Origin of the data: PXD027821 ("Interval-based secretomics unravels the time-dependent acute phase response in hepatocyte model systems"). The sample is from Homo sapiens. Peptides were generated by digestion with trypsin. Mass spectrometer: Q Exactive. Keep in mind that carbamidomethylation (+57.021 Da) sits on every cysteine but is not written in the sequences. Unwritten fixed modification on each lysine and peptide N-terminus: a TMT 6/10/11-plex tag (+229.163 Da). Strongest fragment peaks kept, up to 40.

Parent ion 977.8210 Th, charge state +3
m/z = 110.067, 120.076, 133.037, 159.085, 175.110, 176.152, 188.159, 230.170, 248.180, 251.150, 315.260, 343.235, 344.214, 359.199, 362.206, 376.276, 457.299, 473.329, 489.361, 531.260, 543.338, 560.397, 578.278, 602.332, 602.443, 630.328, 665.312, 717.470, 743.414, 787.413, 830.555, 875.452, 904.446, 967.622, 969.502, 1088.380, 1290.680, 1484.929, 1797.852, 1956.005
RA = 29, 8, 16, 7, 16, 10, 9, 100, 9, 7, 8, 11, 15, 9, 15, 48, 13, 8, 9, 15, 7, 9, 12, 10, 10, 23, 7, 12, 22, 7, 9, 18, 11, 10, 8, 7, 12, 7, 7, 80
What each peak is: y1 +K (376.276) | y2 +I (489.361) | y3 +L (602.443) | y4 +D (717.470) | y5 +L (830.555) | y6 +H (967.622) | b3 +EDG (531.260) | b4 +V (630.328) | b5 +L (743.414) | a4 (602.332) | cleaved tag (230.170)
Assignment: EDGVLCCQGECQWLHLDLIK 90%
Mods: only the fixed ones
Formula: C121[13C]8H205N31[15N]2O38S3
Monoisotopic mass: 2930.4495 Da
Mass error: -2.8 ppm
Cleavages seen: 9 of 19
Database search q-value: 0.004
From protein: Spermidine synthase (SRM, P19623)
Protein's organism: Homo sapiens
Measured neutral mass: 2930.441 Da